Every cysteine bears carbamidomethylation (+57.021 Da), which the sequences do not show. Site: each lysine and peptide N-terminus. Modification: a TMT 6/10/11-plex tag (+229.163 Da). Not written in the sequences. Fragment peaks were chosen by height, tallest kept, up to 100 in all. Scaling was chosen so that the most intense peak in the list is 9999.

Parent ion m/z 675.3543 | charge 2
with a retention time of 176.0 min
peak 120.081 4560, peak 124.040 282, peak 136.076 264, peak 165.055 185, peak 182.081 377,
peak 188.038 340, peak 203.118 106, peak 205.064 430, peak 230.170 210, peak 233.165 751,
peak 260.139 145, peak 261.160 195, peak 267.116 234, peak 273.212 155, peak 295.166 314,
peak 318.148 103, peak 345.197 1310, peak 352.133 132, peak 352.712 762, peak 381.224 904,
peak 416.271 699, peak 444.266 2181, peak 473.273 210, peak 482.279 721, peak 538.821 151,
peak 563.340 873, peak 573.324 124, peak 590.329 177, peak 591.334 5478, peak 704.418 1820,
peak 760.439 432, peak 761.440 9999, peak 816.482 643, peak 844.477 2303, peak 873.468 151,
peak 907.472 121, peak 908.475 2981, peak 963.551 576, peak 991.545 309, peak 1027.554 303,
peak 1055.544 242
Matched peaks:
immonium F: 120.081
immonium Y: 136.076
y1: 182.081
int(GM[+15.9949]): 205.064
intact tag: 230.170
int(FL-CO): 233.165
int(FL): 261.160
y2: 295.166
int(LGM[+15.9949]): 318.148
b1: 345.197
int(GM[+15.9949]F): 352.133
a2: 416.271
b2: 444.266
a3: 563.340
b3-H2O: 573.324
b3: 591.334
b4: 704.418
b5: 761.440
b6-CH4SO: 844.477
b6: 908.475
b7-CH4SO: 991.545
a7: 1027.554
b7: 1055.544
Plausible peptides:
* DVFLGM[+15.9949]FLY (confident, 99%)
Calculated mass: 1348.6940 Da
Intensity explained: 85%
Bonds covered: 8 of 8
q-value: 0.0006
From protein: Albumin (ALB, P02768)
Residues: 348-356
Taxon: Homo sapiens
Neutral mass: 1348.694 Da
Cleavage: one end was not made by the enzyme

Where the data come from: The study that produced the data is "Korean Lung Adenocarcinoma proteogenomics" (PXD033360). Sample from Homo sapiens. Enzyme used for proteolysis: trypsin. Mass spectrometer Q Exactive, fragmentation HCD.